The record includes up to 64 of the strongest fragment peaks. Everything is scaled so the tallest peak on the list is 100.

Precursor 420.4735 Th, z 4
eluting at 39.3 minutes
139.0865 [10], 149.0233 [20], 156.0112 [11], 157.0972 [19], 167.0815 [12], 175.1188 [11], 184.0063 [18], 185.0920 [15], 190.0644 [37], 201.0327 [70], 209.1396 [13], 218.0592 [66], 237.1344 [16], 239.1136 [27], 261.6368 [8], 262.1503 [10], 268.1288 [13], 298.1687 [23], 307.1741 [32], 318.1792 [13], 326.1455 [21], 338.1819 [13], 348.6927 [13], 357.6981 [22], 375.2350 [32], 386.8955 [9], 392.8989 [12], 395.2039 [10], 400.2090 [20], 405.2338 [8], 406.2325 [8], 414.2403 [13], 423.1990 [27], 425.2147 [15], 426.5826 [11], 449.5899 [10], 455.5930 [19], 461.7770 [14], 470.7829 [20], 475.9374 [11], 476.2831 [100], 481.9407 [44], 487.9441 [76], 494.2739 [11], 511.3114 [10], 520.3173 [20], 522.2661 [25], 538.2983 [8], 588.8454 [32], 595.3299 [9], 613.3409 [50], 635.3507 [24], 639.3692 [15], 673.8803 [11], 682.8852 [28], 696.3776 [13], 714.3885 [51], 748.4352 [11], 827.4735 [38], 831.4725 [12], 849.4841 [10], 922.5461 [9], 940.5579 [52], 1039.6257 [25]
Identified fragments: 175.1188 = y_1, 262.1503 = y_2, 375.2350 = y_3, 476.2831 = y_4, 613.3409 = y_5, 307.1741 = y_5^2+, 714.3885 = y_6, 357.6981 = y_6^2+, 827.4735 = y_7, 414.2403 = y_7^2+, 940.5579 = y_8, 470.7829 = y_8^2+, 1039.6257 = y_9, 520.3173 = y_9^2+, 588.8454 = y_10^2+, 392.8989 = y_10^3+, 639.3692 = y_11^2+, 426.5826 = y_11^3+, 682.8852 = y_12^2+, 455.5930 = y_12^3+, 487.9441 = y_13^3+, 218.0592 = b_2, 595.3299 = y_5-H2O, 298.1687 = y_5-H2O^2+, 696.3776 = y_6-H2O, 348.6927 = y_6-H2O^2+, 405.2338 = y_7-H2O^2+, 922.5461 = y_8-H2O, 461.7770 = y_8-H2O^2+, 511.3114 = y_9-H2O^2+, 673.8803 = y_12-H2O^2+, 190.0644 = a_2, 157.0972 = PS-CO internal, 167.0815 = PS-H2O internal, 185.0920 = PS internal, 209.1396 = HV-CO internal, 237.1344 = HV internal, 239.1136 = TH internal, 326.1455 = STH internal, 338.1819 = THV internal, 423.1990 = PSTH internal, 425.2147 = STHV internal, 522.2661 = PSTHV internal, 635.3507 = PSTHVL internal
Top hit: GC[Carbamidomethyl]PSTHVLLTHTISR
Match confidence: high, 99%
Modifications: carbamidomethylation on C2
Chemical formula: C71H119N23O22S
Calculated monoisotopic mass: 1677.8621 Da
Mass error: +1.7 ppm
Share of listed intensity explained: 77%
Backbone bonds with an ion: 13 of 14
Source protein: Tumor necrosis factor (TNF, P01375)
Residues: 144-158
Organism: Homo sapiens
Measured neutral mass: 1677.865 Da

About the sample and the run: Sample species: Homo sapiens. Experimental condition: strain: A549; material: cells; treatment: TNF-alpha; extract: FLAG-TNF receptor complex pull-down, in-gel digestion; method: SILAC labelling; fraction: 8. Fragmentation = HCD.